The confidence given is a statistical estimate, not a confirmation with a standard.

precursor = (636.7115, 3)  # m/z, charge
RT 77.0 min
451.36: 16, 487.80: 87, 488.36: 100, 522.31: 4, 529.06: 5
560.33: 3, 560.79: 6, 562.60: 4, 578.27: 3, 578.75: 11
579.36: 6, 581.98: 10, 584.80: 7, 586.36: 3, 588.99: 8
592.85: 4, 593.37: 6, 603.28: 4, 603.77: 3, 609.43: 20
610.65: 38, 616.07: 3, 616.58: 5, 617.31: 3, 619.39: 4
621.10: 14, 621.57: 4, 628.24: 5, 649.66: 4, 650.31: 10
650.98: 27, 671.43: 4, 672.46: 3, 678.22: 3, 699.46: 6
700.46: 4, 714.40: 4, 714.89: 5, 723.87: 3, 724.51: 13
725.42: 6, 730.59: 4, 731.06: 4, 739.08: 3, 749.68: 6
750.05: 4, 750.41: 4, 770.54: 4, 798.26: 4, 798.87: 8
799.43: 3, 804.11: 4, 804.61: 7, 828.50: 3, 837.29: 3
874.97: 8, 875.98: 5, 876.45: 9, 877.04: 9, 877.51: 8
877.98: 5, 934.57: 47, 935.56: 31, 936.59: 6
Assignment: [TMTpro]-RWVIDPIDGTK[TMTpro] 95%
Modifications: a TMTpro tag on the N-terminus and a TMTpro tag on K11; Bond coverage: 4 of 10
Peak assignments: 451.36 y1+; 609.43 y3+; 934.57 y6+; 581.98 y8++; 487.80 b5++; 650.31 b8++; 724.51 y4+ or y10++; 935.56 y6+ 13C

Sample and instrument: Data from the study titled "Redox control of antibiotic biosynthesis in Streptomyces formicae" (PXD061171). The biological material was derived from Streptomyces formicae. Sample details: material: whole-cell biomass; medium: SFM agar; time: 5 days growth. Protease used: trypsin. Which instrument and fragmentation? Orbitrap Eclipse and CID. The fragment scans are low resolution (about ±0.5 m/z).